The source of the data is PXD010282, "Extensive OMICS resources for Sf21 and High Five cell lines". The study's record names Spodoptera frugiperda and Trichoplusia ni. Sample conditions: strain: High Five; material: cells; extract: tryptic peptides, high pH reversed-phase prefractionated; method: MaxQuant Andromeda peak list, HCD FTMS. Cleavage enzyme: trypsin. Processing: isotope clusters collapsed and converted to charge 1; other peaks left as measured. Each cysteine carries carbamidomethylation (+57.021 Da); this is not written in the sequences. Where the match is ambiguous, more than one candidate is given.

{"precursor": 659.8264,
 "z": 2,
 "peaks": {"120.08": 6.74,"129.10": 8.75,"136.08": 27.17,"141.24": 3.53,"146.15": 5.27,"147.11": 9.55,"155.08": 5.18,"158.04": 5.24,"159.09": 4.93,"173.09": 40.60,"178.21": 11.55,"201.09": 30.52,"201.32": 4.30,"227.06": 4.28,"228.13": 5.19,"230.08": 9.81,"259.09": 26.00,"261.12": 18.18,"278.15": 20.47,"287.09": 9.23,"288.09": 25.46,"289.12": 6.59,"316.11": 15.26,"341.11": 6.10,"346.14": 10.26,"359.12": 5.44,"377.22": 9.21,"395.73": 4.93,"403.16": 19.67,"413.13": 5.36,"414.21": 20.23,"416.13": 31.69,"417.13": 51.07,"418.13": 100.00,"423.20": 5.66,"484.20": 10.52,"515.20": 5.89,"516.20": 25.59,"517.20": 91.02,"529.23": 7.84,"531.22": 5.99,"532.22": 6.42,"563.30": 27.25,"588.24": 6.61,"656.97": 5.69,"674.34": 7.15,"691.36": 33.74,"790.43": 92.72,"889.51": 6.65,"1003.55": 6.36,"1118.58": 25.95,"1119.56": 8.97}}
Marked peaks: 790.43 [y6+] | 173.09 [a2+] | 691.36 [y5+] | 201.09 [b2+] | 563.30 [y4+] | 1118.58 [y9+] | 278.15 [y2+] | 414.21 [int. VQW] | 261.12 [y2-NH3+] | 316.11 [b3+] | 147.11 [y1+] | 377.22 [y3+] | 129.10 [y1-H2O+] | 529.23 [b5+] | 674.34 [y5-NH3+] | 889.51 [y7+] | 1003.55 [y8+] | 413.13 [b4-NH3+] | 159.09 [imm W]
Peptide matches: {"AEDNVVQWVMK": "99%"}
PTMs: none; Molecular formula: C58H91N15O18S; Share of listed intensity explained: 41%; Backbone bonds with an ion: 9 of 10; Measured neutral mass: 1317.638 Da; Order taken from the database: A1-E2